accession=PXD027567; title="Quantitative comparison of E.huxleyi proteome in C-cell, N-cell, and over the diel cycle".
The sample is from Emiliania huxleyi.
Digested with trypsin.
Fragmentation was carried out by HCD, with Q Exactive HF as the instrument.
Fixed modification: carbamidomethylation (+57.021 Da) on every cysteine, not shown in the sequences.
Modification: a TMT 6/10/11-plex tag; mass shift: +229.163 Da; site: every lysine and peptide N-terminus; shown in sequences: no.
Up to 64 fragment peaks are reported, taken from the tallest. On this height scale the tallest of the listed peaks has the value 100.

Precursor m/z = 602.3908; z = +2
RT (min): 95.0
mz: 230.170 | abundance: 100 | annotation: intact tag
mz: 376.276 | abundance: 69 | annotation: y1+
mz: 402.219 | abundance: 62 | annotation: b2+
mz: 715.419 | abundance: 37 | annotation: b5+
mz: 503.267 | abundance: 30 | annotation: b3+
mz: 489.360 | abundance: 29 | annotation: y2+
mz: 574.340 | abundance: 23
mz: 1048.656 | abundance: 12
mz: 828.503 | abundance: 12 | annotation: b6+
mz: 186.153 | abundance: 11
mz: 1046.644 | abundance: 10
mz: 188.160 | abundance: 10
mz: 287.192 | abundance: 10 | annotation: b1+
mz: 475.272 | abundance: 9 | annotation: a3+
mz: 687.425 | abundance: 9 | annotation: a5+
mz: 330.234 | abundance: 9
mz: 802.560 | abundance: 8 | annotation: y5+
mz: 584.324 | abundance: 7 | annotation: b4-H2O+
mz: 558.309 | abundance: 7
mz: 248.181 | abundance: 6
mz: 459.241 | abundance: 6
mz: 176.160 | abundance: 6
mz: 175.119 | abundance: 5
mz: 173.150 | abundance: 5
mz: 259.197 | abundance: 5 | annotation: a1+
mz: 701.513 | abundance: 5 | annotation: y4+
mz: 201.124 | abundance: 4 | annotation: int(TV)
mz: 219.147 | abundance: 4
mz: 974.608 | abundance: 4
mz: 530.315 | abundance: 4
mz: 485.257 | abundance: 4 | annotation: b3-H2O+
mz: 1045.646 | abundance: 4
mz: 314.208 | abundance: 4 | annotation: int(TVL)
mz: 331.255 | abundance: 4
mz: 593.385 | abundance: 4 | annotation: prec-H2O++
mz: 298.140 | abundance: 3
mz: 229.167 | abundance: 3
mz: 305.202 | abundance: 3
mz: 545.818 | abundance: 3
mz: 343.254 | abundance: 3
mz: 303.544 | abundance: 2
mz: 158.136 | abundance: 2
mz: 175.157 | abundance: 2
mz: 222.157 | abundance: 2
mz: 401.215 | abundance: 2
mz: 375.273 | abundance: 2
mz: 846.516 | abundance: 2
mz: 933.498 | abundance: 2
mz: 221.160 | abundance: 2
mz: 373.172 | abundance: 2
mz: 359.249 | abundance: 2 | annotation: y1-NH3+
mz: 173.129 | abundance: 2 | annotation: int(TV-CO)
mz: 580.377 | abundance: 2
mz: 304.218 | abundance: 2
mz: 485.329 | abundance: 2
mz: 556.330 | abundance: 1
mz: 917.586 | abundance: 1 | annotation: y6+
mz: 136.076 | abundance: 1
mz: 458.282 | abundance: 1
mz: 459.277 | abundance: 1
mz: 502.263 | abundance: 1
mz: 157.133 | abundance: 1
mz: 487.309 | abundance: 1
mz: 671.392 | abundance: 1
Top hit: GDTVLIK (90%)
Mods: only the fixed ones; Formula: C49[13C]8H100N10[15N]2O15; Calculated mass: 1202.7640 Da; Error: +2.5 ppm; Backbone bonds with an ion: 5 of 6; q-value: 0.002; From protein: Cell division cycle protein 48 (EMIHUDRAFT_439359, R1B302); Neutral mass: 1202.767 Da